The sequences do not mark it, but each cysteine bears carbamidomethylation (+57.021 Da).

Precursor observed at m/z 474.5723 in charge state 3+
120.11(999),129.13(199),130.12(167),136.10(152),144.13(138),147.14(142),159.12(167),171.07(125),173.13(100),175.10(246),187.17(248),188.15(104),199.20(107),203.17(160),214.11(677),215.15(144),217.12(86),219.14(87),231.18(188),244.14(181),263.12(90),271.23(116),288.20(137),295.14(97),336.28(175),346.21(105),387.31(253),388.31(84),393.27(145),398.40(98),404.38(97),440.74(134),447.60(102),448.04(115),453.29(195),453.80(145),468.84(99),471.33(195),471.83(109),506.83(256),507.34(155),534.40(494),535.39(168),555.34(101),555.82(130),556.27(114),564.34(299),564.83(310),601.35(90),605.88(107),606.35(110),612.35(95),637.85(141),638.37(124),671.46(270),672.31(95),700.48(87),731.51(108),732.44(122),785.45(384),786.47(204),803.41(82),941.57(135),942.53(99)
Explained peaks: 175.10 -> y(1), 288.20 -> y(2), 387.31 -> y(3), 534.40 -> y(4), 671.46 -> y(5), 336.28 -> y(5)^2+, 785.45 -> y(6), 393.27 -> y(6)^2+, 941.57 -> y(8), 471.33 -> y(8)^2+, 506.83 -> y(9)^2+, 564.34 -> y(10)^2+, 637.85 -> y(11)^2+, 295.14 -> b(2), 271.23 -> y(2)-NH3, 468.84 -> precursor-H2O^3+, 120.11 -> Imm-F, 388.31 -> y(3) isotope, 535.39 -> y(4) isotope, 672.31 -> y(5) isotope, 786.47 -> y(6) isotope, 942.53 -> y(8) isotope
Interpretation: FM(+15.99)DAGVNHFVIR (firm, 99%)
Modifications: oxidation on M2 | Calculated monoisotopic mass: 1420.6922 Da | Share of listed intensity explained: 46% | Protein: Luciferase family protein (Nmar_1109, A9A4M7) | Residues: 330-341 | Species: Nitrosopumilus maritimus

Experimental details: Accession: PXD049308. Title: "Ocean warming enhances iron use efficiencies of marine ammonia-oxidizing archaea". organism=Nitrosopumilus maritimus SCM1. Enzyme used for proteolysis: trypsin. Instrument used: Orbitrap Fusion. Fragment masses are of low resolution, good to about 0.5 m/z.